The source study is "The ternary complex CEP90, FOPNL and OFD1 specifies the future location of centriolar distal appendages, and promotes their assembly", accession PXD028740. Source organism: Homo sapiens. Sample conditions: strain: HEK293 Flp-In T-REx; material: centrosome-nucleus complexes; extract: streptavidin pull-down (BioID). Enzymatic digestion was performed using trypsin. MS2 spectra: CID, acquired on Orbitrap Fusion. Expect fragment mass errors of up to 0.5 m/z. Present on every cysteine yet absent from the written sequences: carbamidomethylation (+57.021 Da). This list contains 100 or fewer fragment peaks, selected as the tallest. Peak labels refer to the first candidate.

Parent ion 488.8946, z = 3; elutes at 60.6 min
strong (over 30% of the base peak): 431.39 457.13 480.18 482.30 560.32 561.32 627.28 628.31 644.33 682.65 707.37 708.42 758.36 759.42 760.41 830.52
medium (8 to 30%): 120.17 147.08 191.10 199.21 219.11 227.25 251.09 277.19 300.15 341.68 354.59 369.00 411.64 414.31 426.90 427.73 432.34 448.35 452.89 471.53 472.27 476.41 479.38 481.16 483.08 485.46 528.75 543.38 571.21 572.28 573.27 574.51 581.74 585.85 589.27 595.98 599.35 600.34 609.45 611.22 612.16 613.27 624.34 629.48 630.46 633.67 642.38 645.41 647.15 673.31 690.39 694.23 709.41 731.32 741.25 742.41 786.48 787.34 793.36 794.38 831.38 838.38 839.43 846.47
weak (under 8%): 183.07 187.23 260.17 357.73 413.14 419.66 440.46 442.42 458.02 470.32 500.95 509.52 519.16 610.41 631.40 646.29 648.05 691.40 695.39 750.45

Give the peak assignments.
y3 +QQR 431.39; y4 +E 560.32; y5 +F 707.37; y6 +M 838.38; y6^2 419.66; b2 +HI 251.09; b3^2 +N 183.07; b4 +D 480.18; b5 +F 627.28; b6 +M 758.36; b9^2 +FEQ 581.74; y3-H2O 413.14; imm F 120.17; y3 13C 432.34; b4 13C 481.16; b5 13C 628.31; y6 13C 839.43

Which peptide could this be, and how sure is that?
HINDFMFEQQR
Est. probability: 99%

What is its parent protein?
Pre-mRNA-processing factor 17 (CDC40, O60508), residues 119 to 129.

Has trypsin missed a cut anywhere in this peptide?
None present.

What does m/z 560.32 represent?
The m/z 560.32 peak is y4, meaning the last 4 residues (EQQR), charge 1+.